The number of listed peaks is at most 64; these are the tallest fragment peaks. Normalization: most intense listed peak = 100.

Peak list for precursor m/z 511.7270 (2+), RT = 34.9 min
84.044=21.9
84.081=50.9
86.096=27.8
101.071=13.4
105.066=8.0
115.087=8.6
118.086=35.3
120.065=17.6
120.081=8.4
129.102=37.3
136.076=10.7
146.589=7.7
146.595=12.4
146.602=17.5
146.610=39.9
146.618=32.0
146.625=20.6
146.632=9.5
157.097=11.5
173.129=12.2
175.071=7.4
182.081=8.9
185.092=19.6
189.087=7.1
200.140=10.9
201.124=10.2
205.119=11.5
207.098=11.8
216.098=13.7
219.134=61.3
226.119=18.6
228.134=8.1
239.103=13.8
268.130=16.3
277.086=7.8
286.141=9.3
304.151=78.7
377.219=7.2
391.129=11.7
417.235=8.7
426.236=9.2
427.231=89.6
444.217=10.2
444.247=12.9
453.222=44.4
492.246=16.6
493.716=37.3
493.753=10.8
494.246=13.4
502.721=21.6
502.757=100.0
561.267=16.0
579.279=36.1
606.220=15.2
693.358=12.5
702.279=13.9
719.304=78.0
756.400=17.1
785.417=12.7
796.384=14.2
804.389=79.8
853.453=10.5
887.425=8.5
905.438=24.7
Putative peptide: SQM[Oxidation]ENLPST [99%]
PTMs: oxidation on M3
Elemental formula: C40H67N11O18S
Bond coverage: 5 of 8
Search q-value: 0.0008
Protein: Zinc finger protein 292 (ZNF292, O60281)
Organism: Homo sapiens
Measured neutral mass: 1021.439 Da
Residues whose order the peaks leave open: S1-Q2, M3-N5
Peak labels:
* 84.044 = immonium E-18
* 86.096 = immonium L/I
* 101.071 = immonium Q
* 120.065 = y1
* 189.087 = y2-18
* 207.098 = y2
* 216.098 = b2
* 286.141 = y3-18
* 304.151 = y3
* 391.129 = internal-M[Oxidation]EN
* 417.235 = y4
* 502.721 = parent-18^2+
* 606.220 = b5
* 702.279 = b6-17
* 719.304 = b6

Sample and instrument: Species sampled: Homo sapiens. Conditions of this sample: run type: fraction series; strain: SK-N-MC expressing HLA-A*02:01; material: cells; health: Ewing sarcoma; treatment: interferon gamma; dose: 100 IU/mL; time: 24 h; extract: HLA class I peptides (bb7.2 immunoprecipitation); fraction: 1. No protease was added before measurement. The mass spectrometer used was Orbitrap Fusion, with HCD as the fragmentation method.